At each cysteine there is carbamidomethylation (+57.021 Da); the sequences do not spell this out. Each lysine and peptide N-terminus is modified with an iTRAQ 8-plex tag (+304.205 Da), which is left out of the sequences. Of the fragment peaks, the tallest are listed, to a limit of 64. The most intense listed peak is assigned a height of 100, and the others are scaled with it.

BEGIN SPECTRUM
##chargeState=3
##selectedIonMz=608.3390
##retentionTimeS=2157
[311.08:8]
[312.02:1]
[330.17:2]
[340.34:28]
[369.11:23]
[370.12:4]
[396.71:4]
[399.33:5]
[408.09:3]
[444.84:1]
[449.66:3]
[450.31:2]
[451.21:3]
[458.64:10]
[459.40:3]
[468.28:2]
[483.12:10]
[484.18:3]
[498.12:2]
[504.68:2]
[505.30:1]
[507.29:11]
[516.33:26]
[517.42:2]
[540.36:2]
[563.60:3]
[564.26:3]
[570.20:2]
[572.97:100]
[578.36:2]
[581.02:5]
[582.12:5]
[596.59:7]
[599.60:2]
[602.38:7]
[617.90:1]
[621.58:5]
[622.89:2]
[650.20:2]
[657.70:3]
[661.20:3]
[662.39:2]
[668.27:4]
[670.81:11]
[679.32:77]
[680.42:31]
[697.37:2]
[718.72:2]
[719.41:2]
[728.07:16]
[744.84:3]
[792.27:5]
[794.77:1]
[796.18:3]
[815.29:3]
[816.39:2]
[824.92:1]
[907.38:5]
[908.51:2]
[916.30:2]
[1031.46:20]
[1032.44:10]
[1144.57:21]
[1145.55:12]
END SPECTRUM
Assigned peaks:
369.11,y3 +PPR
483.12,y4 +N
582.12,y5 +V
679.32,y6 +P
340.34,y6²⁺
792.27,y7 +L
396.71,y7²⁺
907.38,y8 +D
668.27,b3 +YIS
815.29,b4 +F
458.64,b5²⁺ +T
1031.46,b6 +D
516.33,b6²⁺
1144.57,b7 +L
572.97,b7²⁺
670.81,b9²⁺ +PV
728.07,b10²⁺ +N
650.20,b3-H2O
507.29,b6-H2O²⁺
370.12,y3 isotope
484.18,y4 isotope
680.42,y6 isotope
816.39,b4 isotope
908.51,y8 isotope
1032.44,b6 isotope
1145.55,b7 isotope
Candidate sequences:
1. YISFTDLPVNPPR 99%
Elemental formula: C78[13C]7H131N20[15N]O23
Precursor mass error: +1.1 ppm
Explained intensity: 81%
Bond coverage: 8 of 12
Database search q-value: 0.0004

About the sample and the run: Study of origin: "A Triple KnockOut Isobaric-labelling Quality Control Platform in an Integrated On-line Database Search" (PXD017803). The sample under study is from Saccharomyces cerevisiae. Proteolysis: trypsin. Fragmentation: CID. Fragments were measured at unit resolution, so match them within 0.5 m/z.